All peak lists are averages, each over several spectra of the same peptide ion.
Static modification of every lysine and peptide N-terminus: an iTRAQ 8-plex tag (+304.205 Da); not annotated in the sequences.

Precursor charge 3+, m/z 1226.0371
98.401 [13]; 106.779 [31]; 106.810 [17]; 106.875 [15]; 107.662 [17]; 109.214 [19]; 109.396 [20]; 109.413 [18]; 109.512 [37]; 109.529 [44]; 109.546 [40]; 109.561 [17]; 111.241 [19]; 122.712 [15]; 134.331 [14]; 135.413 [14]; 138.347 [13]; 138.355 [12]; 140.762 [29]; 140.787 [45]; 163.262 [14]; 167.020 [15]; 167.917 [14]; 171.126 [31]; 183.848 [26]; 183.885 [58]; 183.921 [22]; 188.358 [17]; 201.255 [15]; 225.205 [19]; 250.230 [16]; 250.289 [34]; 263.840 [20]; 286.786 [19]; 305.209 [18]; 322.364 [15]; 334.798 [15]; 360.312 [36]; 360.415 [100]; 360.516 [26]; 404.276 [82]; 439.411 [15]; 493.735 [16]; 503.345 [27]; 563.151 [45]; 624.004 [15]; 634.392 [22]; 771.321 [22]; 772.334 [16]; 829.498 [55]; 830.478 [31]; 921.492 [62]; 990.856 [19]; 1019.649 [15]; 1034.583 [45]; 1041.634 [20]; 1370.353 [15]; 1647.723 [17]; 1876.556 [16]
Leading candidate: VVMATDLLALTVLKPPGEFGADIVVGSAQR (prob. 60%)
Explained peaks: y8 = 829.50 | b1 = 404.28 | b2 = 503.35 | b3 = 634.39 | b6 = 921.49 | b7 = 1034.58 | whole tag = 305.21

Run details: In terms of species, the sample is from Arabidopsis thaliana. Note that fragmentation was by HCD.